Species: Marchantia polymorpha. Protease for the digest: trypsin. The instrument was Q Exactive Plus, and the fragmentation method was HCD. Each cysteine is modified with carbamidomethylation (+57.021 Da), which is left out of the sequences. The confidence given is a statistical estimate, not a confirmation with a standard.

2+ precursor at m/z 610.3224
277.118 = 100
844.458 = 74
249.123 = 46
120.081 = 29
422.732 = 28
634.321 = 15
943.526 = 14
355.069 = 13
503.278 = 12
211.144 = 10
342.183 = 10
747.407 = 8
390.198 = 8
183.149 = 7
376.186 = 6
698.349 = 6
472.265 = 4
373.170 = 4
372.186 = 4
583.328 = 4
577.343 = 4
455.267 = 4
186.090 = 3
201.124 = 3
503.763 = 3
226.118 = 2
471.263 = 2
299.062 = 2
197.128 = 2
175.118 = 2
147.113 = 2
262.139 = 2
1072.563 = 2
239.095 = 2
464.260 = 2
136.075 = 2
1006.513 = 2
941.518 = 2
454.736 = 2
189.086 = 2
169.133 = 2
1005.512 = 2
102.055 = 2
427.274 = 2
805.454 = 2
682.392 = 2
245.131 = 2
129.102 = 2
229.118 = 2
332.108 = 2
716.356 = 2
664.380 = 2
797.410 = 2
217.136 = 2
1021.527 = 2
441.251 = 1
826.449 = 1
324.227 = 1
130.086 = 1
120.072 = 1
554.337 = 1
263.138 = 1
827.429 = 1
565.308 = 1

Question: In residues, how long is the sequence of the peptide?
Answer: It contains 10 residues.

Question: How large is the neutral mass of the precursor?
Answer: 1218.630 Da, which is the difference m/z − 1.00728 multiplied by 2.

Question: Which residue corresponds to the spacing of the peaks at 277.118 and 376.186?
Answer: Spacing 99.068 -> valine (V), residue mass 99.068.

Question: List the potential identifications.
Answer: FEVPLMIQDK
Confidence in the match: 0.99

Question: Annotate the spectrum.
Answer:
147.11	y(1)
262.14	y(2)
390.20	y(3)
503.28	y(4)
634.32	y(5)
747.41	y(6)
844.46	y(7)
422.73	y(7)(2+)
943.53	y(8)
472.27	y(8)(2+)
1072.56	y(9)
277.12	b(2)
376.19	b(3)
129.10	y(1)-H2O
130.09	y(1)-NH3
372.19	y(3)-H2O
373.17	y(3)-NH3
826.45	y(7)-H2O
827.43	y(7)-NH3
249.12	a(2)
169.13	VP-CO internal
183.15	PL-CO internal
197.13	VP internal
201.12	EV-CO internal
211.14	PL internal
217.14	LM-CO internal
229.12	EV internal
245.13	LM internal
342.18	PLM internal
441.25	VPLM internal
455.27	PLMI internal
583.33	PLMIQ internal
698.35	PLMIQD internal
102.06	imm E
120.08	imm F

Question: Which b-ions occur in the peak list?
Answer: b2 and b3.

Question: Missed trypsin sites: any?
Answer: It has none.